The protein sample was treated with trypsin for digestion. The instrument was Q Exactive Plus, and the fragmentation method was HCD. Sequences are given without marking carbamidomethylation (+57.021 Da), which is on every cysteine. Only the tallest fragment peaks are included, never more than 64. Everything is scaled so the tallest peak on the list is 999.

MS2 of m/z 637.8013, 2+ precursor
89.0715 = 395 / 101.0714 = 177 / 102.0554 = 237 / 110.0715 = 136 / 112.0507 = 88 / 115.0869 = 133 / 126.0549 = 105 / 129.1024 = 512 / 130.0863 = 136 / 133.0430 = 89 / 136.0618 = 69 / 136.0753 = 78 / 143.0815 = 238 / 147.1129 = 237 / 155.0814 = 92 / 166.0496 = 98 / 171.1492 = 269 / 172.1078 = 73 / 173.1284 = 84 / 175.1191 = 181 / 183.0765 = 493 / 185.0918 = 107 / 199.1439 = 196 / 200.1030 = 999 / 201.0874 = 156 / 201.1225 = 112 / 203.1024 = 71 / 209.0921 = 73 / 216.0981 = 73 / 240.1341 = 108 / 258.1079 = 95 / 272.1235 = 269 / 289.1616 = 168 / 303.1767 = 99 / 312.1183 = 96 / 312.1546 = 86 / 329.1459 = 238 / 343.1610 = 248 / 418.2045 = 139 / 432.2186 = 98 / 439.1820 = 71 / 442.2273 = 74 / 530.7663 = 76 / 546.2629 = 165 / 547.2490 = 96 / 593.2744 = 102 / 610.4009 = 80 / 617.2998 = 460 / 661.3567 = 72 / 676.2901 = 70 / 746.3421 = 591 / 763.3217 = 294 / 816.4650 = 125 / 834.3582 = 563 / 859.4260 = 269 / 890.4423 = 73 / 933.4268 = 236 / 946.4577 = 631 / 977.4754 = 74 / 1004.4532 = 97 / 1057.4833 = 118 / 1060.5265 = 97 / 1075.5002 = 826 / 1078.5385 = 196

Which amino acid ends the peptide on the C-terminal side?
Arginine [R].

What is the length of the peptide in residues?
Its length is 11 residues.

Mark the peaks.
imm. Q (101.0714), imm. E (102.0554), a2 (172.1078), internal-SL-CO (173.1284), y1 (175.1191), b2-NH3 (183.0765), b2 (200.1030), internal-EA (201.0874), internal-SL (201.1225), internal-QE (258.1079), y2 (289.1616), b3-NH3 (312.1183), b3 (329.1459), y3 (418.2045), internal-LEAQ (442.2273), y4 (546.2629), y10-H2O²⁺ (593.2744), y5 (617.2998), y6 (746.3421), y7 (859.4260), y8 (946.4577), y9-H2O (1057.4833), y9 (1075.5002)

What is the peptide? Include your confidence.
AQESLEAQENR (99%)

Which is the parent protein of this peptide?
Uncharacterized protein (GL50803_0016234, A8BRI2, Giardia intestinalis), residues 88 to 98.

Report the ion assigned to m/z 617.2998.
You are looking at y5 at m/z 617.2998, which corresponds to the last 5 residues (AQENR), charge 1+.

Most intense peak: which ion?
m/z 200.1030, ion b2, the first 2 residues (AQ), charge 1+.

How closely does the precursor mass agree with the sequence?
Using the theoretical m/z of 637.8022, one obtains an error of -1.4 ppm.